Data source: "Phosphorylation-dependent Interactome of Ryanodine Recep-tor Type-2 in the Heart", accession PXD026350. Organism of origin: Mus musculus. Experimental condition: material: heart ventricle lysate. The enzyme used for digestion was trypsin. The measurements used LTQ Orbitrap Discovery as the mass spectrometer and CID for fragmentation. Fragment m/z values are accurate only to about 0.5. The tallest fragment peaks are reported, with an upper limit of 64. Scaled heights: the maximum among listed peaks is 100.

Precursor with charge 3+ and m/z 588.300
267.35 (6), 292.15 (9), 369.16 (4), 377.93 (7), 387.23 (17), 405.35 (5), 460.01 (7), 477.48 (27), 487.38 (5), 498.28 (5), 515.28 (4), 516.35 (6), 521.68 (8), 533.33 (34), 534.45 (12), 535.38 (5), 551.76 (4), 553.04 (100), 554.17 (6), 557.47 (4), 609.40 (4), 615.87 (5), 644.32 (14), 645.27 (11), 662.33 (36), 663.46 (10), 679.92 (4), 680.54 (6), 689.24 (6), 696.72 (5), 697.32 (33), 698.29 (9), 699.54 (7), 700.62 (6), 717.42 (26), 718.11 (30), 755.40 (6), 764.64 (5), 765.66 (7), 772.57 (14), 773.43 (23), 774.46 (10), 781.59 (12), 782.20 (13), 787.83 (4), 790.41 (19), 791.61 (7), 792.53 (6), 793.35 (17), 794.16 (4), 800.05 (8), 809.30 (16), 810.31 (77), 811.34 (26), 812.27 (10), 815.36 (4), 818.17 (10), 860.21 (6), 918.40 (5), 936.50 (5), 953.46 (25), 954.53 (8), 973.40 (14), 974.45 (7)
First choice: [+57.0215]-SGKGFYIYQEGSKNK (more likely than not, 75%)
Measured neutral mass: 1761.878 Da
Fragment annotation: 533.33 -> y_5, 662.33 -> y_6, 790.41 -> y_7, 953.46 -> y_8, 477.48 -> y_8²⁺, 717.42 -> y_12²⁺, 781.59 -> y_13²⁺, 387.23 -> b_4, 697.32 -> b_6, 973.40 -> b_8, 487.38 -> b_8²⁺, 515.28 -> y_5-H2O, 772.57 -> y_13-H2O²⁺, 369.16 -> b_4-H2O, 793.35 -> b_7-NH3, 644.32 -> b_11²⁺ or y_6-H2O, 810.31 -> b_7 or y_14²⁺, 534.45 -> y_5 M+1, 663.46 -> y_6 M+1, 698.29 -> b_6 M+1, 794.16 -> b_7-NH3 M+1, 954.53 -> y_8 M+1, 974.45 -> b_8 M+1